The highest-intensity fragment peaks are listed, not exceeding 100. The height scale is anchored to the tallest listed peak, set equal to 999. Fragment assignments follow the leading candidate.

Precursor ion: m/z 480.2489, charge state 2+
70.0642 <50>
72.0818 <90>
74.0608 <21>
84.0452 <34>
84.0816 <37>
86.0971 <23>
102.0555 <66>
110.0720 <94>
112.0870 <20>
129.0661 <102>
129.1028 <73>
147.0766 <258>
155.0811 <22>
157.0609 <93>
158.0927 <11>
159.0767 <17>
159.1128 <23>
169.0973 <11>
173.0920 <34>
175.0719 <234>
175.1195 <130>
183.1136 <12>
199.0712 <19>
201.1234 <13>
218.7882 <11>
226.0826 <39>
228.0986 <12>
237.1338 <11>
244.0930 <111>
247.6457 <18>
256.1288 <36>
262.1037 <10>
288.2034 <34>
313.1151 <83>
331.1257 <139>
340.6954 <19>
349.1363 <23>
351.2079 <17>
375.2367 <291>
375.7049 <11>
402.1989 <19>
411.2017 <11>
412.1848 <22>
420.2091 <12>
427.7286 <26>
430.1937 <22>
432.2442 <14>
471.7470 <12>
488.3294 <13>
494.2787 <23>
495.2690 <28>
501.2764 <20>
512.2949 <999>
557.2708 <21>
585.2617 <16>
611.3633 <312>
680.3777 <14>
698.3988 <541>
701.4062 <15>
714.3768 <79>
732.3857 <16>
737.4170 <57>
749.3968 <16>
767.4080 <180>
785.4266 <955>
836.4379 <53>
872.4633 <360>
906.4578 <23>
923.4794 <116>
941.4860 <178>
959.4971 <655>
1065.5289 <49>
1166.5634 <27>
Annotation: {"y1 +R": 175.1195, "y2 +I": 288.2034, "y3 +S": 375.2367, "y4 +H": 512.2949, "y5 +V": 611.3633, "y6 +S": 698.3988, "y7 +S": 785.4266, "y8 +S": 872.4633, "b2 +SS": 175.0719, "b3 +S": 262.1037, "b4 +S": 349.1363, "b6 +VH": 585.2617, "y1-NH3": 158.0927, "y4-NH3": 495.2690, "y4-H2O 2+": 247.6457, "y6-H2O 2+": 340.6954, "y8-H2O 2+": 427.7286, "b2-H2O": 157.0609, "b3-H2O": 244.0930, "b4-H2O": 331.1257, "b5-H2O": 430.1937, "a2": 147.0766, "a6": 557.2708, "parent": 959.4971, "int SI-H2O": 183.1136, "int SI": 201.1234, "int VH": 237.1338, "int SSVH": 411.2017, "immonium V": 72.0818, "immonium L/I": 86.0971, "immonium H": 110.0720, "immonium R-NH3": 112.0870}
Putative peptide: SSSSVHSIR - 0.99
Modifications: none
Molecular formula: C38H66N14O15
Calculated monoisotopic mass: 958.4832 Da
Backbone bonds with an ion: 8 of 8
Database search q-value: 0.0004
Protein: Protein Jade-3 (JADE3, Q92613)
Protein positions: 569-577
Observed mass: 958.483 Da

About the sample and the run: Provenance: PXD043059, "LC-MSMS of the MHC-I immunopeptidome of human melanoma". In terms of species, the sample is from Homo sapiens. Sample conditions: extract: MHC class I immunoprecipitated peptides. No enzymatic digestion preceded the measurement of these peptides. MS/MS acquired on orbitrap.